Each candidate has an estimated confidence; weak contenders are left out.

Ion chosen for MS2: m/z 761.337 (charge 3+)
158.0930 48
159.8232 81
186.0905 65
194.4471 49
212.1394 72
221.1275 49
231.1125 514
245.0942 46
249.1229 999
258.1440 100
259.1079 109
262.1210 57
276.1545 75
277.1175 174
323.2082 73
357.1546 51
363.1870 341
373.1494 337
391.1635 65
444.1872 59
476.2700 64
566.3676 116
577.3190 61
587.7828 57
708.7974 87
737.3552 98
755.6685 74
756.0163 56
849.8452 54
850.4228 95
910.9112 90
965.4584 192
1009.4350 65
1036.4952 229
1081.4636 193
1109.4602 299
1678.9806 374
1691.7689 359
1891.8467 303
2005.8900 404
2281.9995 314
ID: EFNAETFTFHADIC[+57.0215]TLSEK + a sodium ion in place of a proton (+21.982 Da) (site open), probability 90%
Species: Homo sapiens
Fragment ions: 249.1229 a2, 2005.8900 y17, 363.1870 y3, 373.1494 b3-H2O, 2281.9995 parent, 1891.8467 y16, 1109.4602 b9, 1036.4952 y9, 1081.4636 a9, 965.4584 y8, 277.1175 b2, 259.1079 b2-H2O, 258.1440 y2-H2O, 737.3552 y6, 910.9112 y15++, 276.1545 y2, 755.6685 parent-NH3+++, 391.1635 b3, 476.2700 y4, 577.3190 y5, 444.1872 b4-H2O

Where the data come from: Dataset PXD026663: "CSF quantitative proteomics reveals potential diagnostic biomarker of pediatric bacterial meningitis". Organism: Homo sapiens. Conditions of this sample: material: cerebrospinal fluid. The peptides result from digestion with trypsin. MS instrument: Q Exactive. Note that fragments of known charge are reported as if singly charged.